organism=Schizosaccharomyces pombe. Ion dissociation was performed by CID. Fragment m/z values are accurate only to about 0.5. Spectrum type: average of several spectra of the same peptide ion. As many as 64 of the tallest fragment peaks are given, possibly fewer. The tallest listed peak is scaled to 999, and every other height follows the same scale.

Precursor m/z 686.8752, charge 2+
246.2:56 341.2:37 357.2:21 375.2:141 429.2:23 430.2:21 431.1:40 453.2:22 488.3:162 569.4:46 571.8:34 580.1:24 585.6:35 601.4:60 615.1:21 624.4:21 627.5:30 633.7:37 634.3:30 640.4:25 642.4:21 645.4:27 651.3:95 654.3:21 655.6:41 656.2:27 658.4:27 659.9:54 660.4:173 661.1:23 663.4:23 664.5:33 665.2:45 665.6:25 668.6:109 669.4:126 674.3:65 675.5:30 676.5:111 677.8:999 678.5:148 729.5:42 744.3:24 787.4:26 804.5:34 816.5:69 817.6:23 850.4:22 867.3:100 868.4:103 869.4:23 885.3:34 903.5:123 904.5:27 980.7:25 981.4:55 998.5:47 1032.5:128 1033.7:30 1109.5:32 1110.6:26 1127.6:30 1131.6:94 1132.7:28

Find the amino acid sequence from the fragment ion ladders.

The neutral mass of the precursor (m/z 686.8752, 2+) is 1371.736 Da.

y series, C-terminal end first, starting from the mass of water plus a proton (19.018):
y2 246.2: +227.2 = a gap, perhaps A + R, or K/Q + V, or L/I + N
y3 375.2: +129.0 = E
y4 488.3: +113.1 = L/I
y5 601.4: +113.1 = L/I
y6 729.5: +128.1 = K/Q
y7 816.5: +87.0 = S
y8 903.5: +87.0 = S
y9 1032.5: +129.0 = E
y10 1131.6: +99.1 = V
From the final y ion to the full peptide (MH+): 241.1 = a gap, perhaps K/Q + L/I

b ions in order from the N-terminus, measured from a proton (1.007):
b? 341.2: +340.2 = an unassigned stretch
b? 998.5: +657.3 = an unassigned stretch
b? 1127.6: +129.1 = E
From the last b ion to the whole peptide (MH+, less water): 227.1 = a gap, perhaps A + R, or K/Q + V, or L/I + N

Putting the steps together: (241.1 Da)VESS(K/Q)LLE(227.2 Da). This is not a full sequence. L = Leu or Ile.

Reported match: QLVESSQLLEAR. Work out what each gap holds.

Gap 241.1 -> QL (241.143)
Gap 227.2 -> AR (227.138)
Peptide mass: 1371.736 Da (calculated).

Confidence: almost certain
Fragment matches:
y2	246.2
b3	341.2
y3-H2O	357.2
y3	375.2
b4-NH3	453.2
y4	488.3
y5	601.4
parent-H2O^2	677.8
y6	729.5
y7	816.5
y7 13C	817.6
b8-NH3	868.4
b8-NH3 13C	869.4
y8	903.5
y8 13C	904.5
b9	998.5
y9	1032.5
y9 13C	1033.7
b10-H2O	1109.5
b10	1127.6
y10	1131.6
y10 13C	1132.7